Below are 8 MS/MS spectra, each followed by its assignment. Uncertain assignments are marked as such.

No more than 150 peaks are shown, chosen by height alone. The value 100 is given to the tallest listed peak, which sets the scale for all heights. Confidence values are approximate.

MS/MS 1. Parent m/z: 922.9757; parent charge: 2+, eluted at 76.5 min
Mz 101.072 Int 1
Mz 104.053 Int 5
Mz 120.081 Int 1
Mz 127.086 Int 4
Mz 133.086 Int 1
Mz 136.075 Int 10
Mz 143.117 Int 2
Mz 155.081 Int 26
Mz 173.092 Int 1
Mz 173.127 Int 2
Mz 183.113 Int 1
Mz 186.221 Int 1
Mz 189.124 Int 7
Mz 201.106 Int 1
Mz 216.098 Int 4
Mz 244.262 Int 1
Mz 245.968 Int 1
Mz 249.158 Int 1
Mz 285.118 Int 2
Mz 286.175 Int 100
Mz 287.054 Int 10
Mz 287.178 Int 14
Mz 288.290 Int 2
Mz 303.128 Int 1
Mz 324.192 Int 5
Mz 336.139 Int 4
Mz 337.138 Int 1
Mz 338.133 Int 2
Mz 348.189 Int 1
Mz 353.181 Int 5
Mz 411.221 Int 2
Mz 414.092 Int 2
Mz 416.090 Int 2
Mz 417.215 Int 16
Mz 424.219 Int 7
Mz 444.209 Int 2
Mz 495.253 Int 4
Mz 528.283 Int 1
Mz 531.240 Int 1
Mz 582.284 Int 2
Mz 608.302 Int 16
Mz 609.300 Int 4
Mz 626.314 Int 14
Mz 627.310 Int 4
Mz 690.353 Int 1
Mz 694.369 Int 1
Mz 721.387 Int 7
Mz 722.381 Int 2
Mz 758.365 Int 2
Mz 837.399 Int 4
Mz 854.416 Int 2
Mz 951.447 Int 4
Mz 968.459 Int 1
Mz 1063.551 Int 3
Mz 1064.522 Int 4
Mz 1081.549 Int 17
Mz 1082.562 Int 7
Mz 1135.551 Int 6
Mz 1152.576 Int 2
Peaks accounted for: 189.12 [y2], 286.18 [y3], 417.22 [y4], 324.19 [b3], 411.22 [b4], 626.31 [b6], 854.42 [b8], 968.46 [b9], 1081.55 [b10], 1152.58 [b11], 608.30 [b6-H2O], 721.39 [b7-H2O], 722.38 [b7-NH3], 837.40 [b8-NH3], 951.45 [b9-NH3], 1063.55 [b10-H2O], 1064.52 [b10-NH3], 1135.55 [b11-NH3], 183.11 [a2], 127.09 [PG-CO internal], 155.08 [PG internal], 216.10 [NT internal], 285.12 [SNT-H2O internal], 303.13 [SNT internal], 348.19 [IAY internal], 444.21 [NTLD internal], 101.07 [immonium Q], 104.05 [immonium M], 136.08 [immonium Y], 287.18 [y3 isotope], 609.30 [b6-H2O isotope], 1082.56 [b10 isotope]
Proposed peptide: (pyro)-QVLSNTLDNIAYIMPGL
Probability correct: 99%
Elemental formula: C83H133N19O26S; Theoretical neutral mass: 1843.9390 Da; Neutral mass: 1843.937 Da

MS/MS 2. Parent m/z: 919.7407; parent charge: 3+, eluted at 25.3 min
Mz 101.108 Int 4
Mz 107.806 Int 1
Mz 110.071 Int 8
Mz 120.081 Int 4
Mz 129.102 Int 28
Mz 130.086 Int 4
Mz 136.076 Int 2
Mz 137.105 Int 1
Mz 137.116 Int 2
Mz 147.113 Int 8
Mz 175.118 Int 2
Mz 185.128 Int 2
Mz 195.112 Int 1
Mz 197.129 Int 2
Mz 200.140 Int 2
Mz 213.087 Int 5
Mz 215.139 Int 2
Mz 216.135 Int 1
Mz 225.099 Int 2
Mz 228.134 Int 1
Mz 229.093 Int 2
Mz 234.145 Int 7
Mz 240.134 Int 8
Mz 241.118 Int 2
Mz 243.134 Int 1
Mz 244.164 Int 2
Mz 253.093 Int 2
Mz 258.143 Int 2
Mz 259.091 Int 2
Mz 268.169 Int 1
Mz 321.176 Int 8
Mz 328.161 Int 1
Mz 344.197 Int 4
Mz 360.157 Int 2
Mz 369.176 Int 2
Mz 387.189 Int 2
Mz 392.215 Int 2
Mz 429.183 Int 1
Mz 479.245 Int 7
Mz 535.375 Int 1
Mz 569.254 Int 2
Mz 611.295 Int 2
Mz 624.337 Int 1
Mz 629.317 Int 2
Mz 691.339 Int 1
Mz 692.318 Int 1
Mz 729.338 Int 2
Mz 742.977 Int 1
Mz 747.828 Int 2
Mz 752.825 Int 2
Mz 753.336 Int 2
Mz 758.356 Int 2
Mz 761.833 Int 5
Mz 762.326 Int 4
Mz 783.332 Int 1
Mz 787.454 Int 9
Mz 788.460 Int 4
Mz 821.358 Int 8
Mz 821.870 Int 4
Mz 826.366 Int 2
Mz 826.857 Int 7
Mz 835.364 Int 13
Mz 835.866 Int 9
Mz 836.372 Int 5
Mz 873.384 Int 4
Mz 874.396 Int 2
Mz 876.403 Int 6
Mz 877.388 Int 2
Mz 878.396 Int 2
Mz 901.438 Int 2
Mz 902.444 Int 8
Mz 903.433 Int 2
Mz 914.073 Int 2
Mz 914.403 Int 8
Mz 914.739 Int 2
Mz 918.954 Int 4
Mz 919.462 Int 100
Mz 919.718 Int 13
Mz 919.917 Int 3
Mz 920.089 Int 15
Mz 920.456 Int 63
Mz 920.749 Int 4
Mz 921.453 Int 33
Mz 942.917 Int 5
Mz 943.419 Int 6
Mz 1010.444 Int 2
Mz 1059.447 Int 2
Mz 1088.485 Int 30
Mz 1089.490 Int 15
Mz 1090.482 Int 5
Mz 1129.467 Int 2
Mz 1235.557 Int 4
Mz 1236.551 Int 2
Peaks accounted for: 147.11 [y1], 234.15 [y2], 321.18 [y3], 392.22 [y4], 479.25 [y5], 729.34 [y7], 876.40 [y8], 1088.49 [y10], 1235.56 [y11], 942.92 [y16 2+], 1129.47 [y19 2+], 258.14 [b2], 387.19 [b3], 629.32 [b5], 758.36 [b6], 873.38 [b7], 1010.44 [b8], 761.83 [b12 2+], 835.36 [b13 2+], 129.10 [y1-H2O], 130.09 [y1-NH3], 216.14 [y2-H2O], 240.13 [b2-H2O], 241.12 [b2-NH3], 369.18 [b3-H2O], 611.30 [b5-H2O], 752.83 [b12-H2O 2+], 826.37 [b13-H2O 2+], 826.86 [b13-NH3 2+], 101.11 [a1], 914.07 [prec-NH3 3+], 213.09 [PD internal], 215.14 [EL-CO internal], 225.10 [SH internal], 243.13 [EL internal], 253.09 [DH internal], 259.09 [EE internal], 360.16 [FPD internal], 110.07 [immonium H], 120.08 [immonium F], 136.08 [immonium Y], 835.87 [b13 2+ isotope], 836.37 [b13 2+ 2nd isotope], 943.42 [y16 2+ isotope], 1089.49 [y10 isotope], 1236.55 [y11 isotope]
Proposed peptide: KEELEEDHKC(cam)SHFPDFSYSASSK
Probability correct: 99%
Elemental formula: C119H173N31O43S; Theoretical neutral mass: 2756.2024 Da; Neutral mass: 2756.200 Da

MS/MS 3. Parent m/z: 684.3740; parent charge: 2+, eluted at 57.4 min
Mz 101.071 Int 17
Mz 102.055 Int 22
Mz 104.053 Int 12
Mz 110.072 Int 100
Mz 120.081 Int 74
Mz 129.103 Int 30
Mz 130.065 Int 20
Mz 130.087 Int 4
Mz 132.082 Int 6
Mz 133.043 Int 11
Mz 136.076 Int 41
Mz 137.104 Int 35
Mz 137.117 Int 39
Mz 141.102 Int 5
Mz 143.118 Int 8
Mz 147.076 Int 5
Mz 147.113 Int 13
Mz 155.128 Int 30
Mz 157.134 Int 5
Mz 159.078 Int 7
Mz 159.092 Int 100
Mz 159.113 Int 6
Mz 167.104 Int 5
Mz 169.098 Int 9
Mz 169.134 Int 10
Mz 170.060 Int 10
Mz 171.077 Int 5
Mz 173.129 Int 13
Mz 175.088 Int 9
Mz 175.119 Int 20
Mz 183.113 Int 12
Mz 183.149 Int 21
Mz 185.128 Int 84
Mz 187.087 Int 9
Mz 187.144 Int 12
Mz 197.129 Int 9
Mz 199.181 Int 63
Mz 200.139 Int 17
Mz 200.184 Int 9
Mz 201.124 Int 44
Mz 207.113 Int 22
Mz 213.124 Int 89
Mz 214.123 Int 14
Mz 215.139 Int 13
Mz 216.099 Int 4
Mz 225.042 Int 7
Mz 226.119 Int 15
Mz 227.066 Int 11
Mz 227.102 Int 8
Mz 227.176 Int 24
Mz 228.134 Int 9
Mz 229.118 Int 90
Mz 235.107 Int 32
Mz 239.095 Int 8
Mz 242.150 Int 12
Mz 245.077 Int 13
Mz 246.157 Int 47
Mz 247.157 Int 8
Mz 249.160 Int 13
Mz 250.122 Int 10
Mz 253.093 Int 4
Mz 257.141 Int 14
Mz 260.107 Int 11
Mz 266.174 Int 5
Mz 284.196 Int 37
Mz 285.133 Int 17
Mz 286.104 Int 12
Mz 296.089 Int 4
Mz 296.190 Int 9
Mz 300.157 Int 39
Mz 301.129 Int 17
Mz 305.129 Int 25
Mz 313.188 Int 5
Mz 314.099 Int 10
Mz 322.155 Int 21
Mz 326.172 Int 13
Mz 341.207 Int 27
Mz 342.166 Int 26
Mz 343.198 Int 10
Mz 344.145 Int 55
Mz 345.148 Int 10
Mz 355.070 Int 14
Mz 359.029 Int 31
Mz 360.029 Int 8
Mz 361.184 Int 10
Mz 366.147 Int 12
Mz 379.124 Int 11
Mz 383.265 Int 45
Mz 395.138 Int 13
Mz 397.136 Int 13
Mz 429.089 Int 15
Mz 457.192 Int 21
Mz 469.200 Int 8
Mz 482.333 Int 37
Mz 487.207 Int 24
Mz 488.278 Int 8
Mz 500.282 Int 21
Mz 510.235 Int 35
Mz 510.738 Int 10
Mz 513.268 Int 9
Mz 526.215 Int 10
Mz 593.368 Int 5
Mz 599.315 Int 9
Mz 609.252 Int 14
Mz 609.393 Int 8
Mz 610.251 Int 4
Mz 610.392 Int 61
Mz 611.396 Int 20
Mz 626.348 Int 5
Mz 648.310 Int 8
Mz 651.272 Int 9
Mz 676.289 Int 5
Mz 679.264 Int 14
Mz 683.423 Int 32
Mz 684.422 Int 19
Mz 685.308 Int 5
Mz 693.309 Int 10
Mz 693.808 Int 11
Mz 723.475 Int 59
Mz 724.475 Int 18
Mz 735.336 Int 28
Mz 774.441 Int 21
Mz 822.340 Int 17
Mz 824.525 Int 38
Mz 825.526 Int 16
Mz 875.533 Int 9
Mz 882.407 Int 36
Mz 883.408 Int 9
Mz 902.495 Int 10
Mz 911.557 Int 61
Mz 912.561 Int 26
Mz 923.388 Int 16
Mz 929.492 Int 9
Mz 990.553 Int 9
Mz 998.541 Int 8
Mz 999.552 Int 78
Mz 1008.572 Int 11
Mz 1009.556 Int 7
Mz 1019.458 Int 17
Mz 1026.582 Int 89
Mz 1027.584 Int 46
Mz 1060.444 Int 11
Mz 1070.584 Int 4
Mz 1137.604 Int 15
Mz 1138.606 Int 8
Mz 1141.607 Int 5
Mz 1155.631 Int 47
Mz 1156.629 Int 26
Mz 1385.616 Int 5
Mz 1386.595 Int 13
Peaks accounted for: none
Proposed peptide: no confident match
Neutral mass: 1366.733 Da

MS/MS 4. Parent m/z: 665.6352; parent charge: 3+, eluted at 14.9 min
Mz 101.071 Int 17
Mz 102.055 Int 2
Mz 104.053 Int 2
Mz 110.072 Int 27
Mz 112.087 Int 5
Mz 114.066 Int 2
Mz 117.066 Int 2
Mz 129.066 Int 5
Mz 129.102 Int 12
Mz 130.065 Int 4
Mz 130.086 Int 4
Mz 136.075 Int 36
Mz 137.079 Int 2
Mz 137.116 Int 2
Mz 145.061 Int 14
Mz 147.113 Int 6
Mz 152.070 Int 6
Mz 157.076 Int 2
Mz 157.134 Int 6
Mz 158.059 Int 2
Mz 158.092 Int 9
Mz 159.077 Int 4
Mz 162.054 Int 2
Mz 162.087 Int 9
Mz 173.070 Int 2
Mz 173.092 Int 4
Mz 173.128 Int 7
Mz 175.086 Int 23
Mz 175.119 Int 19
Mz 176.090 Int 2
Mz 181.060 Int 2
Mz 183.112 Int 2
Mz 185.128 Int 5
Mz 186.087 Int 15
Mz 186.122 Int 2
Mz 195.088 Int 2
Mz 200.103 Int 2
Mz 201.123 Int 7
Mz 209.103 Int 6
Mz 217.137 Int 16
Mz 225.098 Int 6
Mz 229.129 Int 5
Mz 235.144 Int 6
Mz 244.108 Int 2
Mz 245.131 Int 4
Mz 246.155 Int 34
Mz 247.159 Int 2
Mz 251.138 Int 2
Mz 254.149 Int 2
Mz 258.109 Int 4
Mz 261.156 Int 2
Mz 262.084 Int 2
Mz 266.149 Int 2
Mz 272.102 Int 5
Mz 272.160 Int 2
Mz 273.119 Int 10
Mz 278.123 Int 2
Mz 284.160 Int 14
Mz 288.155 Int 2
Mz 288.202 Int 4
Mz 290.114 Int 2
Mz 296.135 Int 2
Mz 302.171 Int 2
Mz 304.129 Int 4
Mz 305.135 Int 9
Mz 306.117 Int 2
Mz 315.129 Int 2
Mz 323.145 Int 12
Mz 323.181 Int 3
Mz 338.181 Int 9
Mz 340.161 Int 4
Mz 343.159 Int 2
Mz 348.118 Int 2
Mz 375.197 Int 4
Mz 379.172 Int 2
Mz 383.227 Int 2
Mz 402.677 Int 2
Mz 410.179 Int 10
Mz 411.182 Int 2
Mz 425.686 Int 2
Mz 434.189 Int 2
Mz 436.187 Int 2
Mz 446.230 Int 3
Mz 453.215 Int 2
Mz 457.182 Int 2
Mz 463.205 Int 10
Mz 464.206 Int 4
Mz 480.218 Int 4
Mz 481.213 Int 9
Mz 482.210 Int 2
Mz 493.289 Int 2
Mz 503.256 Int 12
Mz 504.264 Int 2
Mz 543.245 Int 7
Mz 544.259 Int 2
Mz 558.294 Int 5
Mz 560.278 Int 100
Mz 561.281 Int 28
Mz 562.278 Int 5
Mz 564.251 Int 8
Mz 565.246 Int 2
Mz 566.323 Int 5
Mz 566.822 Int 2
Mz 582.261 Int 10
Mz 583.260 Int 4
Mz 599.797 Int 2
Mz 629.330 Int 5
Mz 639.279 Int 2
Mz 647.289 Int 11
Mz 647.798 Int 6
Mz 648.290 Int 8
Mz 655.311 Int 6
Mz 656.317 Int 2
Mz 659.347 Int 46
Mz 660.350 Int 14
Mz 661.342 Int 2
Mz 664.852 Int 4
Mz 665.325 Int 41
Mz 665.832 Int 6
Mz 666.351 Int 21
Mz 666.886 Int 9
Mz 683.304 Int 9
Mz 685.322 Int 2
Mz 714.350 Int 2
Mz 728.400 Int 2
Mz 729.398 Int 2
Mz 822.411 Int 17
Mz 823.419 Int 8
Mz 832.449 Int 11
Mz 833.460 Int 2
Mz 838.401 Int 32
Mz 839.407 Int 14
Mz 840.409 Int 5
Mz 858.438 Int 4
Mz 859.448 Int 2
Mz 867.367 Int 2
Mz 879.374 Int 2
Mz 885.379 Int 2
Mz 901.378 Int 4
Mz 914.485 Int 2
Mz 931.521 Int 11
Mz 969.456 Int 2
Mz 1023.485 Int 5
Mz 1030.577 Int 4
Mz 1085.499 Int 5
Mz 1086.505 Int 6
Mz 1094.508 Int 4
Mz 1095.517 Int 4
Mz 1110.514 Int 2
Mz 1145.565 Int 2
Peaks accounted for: none
Proposed peptide: unknown
Neutral mass: 1993.884 Da

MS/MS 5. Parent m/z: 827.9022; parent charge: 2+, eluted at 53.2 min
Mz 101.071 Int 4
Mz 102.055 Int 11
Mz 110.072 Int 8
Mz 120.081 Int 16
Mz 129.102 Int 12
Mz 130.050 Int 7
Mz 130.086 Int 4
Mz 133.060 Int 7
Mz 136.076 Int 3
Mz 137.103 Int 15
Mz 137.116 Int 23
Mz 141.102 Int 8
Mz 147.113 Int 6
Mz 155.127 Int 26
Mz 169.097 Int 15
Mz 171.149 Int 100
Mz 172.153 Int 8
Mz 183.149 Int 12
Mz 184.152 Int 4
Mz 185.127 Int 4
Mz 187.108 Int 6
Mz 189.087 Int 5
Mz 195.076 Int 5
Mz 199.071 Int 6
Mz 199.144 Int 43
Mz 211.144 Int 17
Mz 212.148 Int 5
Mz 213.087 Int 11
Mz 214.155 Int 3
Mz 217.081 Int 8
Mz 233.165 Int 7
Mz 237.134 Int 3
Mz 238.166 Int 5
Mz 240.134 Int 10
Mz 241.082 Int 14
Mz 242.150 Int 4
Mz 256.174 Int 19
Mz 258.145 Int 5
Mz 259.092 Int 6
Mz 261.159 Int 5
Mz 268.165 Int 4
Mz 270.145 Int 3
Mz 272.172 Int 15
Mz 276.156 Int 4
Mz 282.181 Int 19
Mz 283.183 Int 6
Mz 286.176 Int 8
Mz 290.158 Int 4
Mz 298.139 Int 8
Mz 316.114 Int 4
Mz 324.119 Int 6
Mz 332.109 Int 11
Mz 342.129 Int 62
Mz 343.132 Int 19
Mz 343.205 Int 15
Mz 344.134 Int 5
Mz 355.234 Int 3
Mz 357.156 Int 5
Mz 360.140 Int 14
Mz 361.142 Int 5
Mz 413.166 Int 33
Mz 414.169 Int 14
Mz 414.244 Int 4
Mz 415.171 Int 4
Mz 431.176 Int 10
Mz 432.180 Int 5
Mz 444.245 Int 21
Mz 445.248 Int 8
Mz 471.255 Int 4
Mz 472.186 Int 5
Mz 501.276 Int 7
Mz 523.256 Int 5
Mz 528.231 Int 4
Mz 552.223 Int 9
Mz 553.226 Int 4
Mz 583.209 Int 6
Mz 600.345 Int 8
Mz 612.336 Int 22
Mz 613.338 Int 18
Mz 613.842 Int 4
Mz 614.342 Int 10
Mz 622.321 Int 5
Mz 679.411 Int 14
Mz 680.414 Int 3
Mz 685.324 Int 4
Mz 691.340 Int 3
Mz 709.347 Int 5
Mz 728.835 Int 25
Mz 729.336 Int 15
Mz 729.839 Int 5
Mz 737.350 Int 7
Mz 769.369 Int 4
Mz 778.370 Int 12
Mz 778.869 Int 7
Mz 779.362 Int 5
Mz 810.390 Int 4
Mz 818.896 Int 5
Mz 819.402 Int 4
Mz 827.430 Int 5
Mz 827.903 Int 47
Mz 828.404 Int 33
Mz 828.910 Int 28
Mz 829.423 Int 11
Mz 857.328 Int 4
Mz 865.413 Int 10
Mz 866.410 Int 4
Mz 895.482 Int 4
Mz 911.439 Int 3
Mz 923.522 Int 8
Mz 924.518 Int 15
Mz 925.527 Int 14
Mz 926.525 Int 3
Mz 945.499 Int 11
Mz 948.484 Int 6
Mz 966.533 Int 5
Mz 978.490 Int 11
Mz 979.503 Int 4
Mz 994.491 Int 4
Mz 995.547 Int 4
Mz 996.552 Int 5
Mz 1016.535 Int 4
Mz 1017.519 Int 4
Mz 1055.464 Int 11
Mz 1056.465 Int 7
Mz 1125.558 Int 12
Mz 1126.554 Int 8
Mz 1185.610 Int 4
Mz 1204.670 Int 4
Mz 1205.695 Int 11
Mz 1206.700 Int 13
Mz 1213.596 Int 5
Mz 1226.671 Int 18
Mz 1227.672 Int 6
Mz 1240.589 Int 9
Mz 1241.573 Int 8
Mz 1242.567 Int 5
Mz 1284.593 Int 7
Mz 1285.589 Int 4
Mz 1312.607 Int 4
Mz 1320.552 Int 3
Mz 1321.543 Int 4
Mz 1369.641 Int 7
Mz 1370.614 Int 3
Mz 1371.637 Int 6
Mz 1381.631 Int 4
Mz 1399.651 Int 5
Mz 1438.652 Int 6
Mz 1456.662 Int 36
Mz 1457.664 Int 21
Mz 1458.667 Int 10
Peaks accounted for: none
Proposed peptide: no peptide assigned
Neutral mass: 1653.790 Da

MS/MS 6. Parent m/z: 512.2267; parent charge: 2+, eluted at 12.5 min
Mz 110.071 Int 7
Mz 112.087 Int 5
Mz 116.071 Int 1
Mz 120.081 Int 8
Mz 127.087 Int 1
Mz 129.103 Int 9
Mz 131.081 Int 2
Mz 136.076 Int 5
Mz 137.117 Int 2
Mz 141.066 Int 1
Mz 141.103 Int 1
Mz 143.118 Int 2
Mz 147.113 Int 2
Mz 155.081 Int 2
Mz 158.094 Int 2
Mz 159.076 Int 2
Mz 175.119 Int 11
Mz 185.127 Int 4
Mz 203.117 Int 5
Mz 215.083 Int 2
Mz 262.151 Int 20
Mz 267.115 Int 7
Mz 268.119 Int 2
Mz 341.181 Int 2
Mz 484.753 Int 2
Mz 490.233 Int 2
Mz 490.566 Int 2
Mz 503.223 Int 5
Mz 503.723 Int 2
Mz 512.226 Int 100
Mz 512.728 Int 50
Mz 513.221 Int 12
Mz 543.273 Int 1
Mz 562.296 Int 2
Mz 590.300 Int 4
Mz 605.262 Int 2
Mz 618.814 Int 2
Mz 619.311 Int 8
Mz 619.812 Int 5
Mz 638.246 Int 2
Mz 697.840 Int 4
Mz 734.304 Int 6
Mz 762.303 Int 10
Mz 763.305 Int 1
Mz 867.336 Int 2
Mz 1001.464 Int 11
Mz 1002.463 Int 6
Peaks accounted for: none
Proposed peptide: no reliable match
Neutral mass: 1022.439 Da

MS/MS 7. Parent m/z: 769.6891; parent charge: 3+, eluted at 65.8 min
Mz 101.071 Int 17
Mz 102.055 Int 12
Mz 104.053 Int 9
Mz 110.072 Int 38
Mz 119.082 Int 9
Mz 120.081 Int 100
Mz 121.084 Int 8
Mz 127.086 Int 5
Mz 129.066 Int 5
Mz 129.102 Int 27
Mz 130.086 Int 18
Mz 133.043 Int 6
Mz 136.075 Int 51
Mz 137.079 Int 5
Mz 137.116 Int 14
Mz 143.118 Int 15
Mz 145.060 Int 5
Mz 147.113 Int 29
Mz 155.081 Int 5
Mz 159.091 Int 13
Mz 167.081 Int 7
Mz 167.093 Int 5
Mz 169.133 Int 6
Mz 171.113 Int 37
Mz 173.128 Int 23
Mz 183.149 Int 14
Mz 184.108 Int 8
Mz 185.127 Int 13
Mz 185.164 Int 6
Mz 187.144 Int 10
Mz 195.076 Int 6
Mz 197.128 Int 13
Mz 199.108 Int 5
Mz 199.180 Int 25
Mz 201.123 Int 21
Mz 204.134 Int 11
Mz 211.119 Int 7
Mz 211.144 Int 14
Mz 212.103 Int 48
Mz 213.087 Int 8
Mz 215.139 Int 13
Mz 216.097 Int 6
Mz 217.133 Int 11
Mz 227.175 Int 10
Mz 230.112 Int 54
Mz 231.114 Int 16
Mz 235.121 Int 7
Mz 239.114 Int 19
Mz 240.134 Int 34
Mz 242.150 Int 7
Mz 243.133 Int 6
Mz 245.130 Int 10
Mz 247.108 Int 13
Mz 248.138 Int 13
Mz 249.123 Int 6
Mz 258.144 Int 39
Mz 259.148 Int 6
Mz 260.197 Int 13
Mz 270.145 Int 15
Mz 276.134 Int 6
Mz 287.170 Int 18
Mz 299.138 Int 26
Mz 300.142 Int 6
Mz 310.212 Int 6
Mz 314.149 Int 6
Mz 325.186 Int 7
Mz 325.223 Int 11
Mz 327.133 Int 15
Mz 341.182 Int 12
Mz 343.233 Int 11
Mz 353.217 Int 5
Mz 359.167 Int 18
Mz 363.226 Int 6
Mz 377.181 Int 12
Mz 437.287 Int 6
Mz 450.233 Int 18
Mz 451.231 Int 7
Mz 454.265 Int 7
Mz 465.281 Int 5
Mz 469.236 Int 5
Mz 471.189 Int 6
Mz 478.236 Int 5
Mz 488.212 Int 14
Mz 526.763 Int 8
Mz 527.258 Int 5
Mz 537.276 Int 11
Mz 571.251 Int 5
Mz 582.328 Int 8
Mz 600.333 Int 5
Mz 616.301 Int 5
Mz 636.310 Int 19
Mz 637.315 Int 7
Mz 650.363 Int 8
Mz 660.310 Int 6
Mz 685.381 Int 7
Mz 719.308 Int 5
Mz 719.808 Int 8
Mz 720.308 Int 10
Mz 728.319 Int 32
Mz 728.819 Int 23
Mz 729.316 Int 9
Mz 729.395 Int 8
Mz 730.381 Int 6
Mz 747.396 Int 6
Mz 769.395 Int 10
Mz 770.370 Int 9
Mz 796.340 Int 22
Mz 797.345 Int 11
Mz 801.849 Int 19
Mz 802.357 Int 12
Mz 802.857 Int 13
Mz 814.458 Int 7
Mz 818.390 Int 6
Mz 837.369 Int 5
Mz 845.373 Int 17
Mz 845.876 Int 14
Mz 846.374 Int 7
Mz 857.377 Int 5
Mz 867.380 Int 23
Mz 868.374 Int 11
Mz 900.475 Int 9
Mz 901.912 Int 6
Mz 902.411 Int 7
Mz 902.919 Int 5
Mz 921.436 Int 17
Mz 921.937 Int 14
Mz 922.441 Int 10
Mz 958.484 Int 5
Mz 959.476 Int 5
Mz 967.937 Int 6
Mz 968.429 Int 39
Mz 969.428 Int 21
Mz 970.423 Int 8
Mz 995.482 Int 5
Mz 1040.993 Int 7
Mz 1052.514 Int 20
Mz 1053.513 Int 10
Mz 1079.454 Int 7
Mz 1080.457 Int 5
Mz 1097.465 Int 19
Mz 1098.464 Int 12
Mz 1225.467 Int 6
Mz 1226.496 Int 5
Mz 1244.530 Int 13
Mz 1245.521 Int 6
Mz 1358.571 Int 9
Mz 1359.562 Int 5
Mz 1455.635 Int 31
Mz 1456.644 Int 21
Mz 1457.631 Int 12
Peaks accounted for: none
Proposed peptide: none found
Neutral mass: 2306.045 Da

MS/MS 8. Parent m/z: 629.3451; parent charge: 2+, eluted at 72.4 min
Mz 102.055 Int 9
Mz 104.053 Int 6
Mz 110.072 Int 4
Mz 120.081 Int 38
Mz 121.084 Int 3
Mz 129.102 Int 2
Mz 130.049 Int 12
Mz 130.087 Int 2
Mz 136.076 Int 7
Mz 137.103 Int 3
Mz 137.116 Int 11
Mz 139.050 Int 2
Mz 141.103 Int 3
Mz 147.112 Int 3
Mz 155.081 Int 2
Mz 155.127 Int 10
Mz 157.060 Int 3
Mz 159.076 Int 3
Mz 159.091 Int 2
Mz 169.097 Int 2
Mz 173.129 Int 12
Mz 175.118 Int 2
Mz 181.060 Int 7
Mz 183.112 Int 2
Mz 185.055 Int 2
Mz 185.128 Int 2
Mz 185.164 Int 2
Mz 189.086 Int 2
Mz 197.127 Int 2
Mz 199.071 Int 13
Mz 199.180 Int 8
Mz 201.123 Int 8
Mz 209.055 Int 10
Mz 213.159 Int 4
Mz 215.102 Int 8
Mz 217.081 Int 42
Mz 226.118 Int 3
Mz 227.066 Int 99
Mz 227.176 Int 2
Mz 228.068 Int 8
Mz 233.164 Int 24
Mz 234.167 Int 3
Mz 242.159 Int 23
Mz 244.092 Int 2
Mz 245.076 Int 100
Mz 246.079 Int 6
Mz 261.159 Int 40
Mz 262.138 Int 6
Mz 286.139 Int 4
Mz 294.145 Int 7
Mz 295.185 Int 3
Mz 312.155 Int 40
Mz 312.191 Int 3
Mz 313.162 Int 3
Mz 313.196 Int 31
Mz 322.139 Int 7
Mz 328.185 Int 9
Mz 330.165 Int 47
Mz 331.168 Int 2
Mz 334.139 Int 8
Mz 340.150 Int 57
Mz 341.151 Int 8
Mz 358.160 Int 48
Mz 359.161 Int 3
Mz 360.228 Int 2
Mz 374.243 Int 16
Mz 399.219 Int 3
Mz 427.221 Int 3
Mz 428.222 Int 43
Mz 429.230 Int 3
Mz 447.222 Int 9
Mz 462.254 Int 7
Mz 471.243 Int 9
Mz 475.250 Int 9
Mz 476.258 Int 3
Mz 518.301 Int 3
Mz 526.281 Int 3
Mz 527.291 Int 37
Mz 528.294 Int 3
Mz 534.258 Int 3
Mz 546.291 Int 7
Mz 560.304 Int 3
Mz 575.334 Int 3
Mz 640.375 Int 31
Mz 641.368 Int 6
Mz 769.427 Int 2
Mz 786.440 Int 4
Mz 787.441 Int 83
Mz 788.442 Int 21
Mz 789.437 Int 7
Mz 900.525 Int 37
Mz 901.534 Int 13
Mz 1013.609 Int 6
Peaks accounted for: none
Proposed peptide: not identified
Neutral mass: 1256.676 Da

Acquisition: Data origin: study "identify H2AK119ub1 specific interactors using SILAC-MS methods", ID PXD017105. The sample was obtained from Homo sapiens. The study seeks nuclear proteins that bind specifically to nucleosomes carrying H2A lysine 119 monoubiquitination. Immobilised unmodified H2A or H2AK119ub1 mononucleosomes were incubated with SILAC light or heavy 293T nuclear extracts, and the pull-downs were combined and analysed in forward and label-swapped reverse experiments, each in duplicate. Recorded for this sample: strain: HEK293T; material: nuclear extract pull-down; extract: mononucleosome pull-down, in-gel digest; bait: H2AK119ub1 mononucleosome and unmodified H2A mononucleosome mixed. The enzyme used for digestion was trypsin. Acquisition: HCD on Q Exactive.